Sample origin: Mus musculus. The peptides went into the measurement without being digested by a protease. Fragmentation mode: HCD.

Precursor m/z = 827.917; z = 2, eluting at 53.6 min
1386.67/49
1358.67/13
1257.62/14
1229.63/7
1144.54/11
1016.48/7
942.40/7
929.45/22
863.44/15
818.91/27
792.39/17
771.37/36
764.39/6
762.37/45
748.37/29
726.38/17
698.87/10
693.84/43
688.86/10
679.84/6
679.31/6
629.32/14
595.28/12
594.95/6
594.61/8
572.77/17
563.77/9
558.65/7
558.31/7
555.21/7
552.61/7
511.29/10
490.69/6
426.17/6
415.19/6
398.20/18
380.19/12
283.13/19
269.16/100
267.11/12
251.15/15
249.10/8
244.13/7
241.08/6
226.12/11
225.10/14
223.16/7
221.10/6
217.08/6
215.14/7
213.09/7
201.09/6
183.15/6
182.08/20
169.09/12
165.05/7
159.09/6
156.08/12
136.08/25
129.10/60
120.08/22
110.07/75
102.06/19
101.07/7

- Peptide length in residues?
  13 residues in total.

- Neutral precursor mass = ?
  1653.819 Da, from (m/z − 1.00728) × 2.

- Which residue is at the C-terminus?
  Leucine or isoleucine, written L/I.

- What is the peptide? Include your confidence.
  [Acetyl]-TDRYTIHSQLEHL (99%)

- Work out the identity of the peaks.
  m/z 101.07: imm. Q
m/z 102.06: imm. E
m/z 110.07: imm. H
m/z 136.08: imm. Y
m/z 215.14: int. TI
m/z 225.10: int. HS
m/z 241.08: b2-H2O
m/z 249.10: int. EH-H2O
m/z 251.15: y2-H2O
m/z 267.11: int. EH
m/z 269.16: y2
m/z 380.19: y3-H2O
m/z 398.20: y3
m/z 415.19: b3
m/z 511.29: y4
m/z 563.77: b9-H2O++
m/z 572.77: b9++
m/z 629.32: b10++
m/z 679.31: b5
m/z 693.84: b11++
m/z 698.87: y11++
m/z 726.38: y6
m/z 762.37: b12++
m/z 764.39: a6
m/z 792.39: b6
m/z 818.91: parent-H2O++
m/z 863.44: y7
m/z 929.45: b7
m/z 1016.48: b8
m/z 1144.54: b9
m/z 1229.63: a10
m/z 1257.62: b10
m/z 1358.67: a11
m/z 1386.67: b11

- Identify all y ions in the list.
  y2, y3, y4, y6, y7 and y11.

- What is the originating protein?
  Splicing factor 3B subunit 5 (Sf3b5, Q923D4), residues 2 to 14.